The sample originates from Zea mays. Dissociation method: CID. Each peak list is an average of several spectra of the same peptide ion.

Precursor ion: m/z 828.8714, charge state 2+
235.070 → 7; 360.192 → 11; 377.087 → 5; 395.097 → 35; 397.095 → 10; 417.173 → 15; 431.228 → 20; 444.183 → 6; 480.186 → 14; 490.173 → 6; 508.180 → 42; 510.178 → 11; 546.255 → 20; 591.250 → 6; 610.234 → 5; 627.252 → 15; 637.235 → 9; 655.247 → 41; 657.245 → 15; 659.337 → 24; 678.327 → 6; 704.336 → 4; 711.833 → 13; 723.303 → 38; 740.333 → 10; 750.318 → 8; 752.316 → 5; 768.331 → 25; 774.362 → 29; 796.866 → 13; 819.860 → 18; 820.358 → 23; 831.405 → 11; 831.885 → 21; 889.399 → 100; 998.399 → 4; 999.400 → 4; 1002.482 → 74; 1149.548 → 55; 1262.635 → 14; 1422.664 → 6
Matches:
1. M[Oxidation]SC[Carbamidomethyl]LFIN[Deamidated]DLDAGAGR 0.99
Mods: oxidation on M1, carbamidomethylation on C3 and deamidation on N7
Chemical formula: C68H109N19O25S2
Calculated mass: 1655.7283 Da
Cleavages seen: 10 of 14
From protein: Ribulose bisphosphate carboxylase/oxygenase activase, chloroplastic (RCA1, Q9ZT00)
Residues: 218-232
Species: Zea mays
Order not fixed by the main ion series: M1-S2, G12-R15
Peak labels:
y9	889.399
y10	1002.482
y11	1149.548
b4	508.180
b5	655.247
b3	395.097
y8	774.362
b6	768.331
y7	659.337
precursor-NH3++	820.358
y5	431.228
y6	546.255
precursor-H2O++	819.860
a5	627.252
y12	1262.635
a4	480.186
precursor-CH4SO++	796.866
y13++	711.833
y4	360.192
a6	740.333
b5-H2O	637.235
b6-H2O	750.318
b2	235.070
y13	1422.664
b5-CH4SO	591.250
b4-CH4SO	444.183
b4-H2O	490.173
b3-H2O	377.087
b6-CH4SO	704.336
b8 isotope	999.400
b8	998.399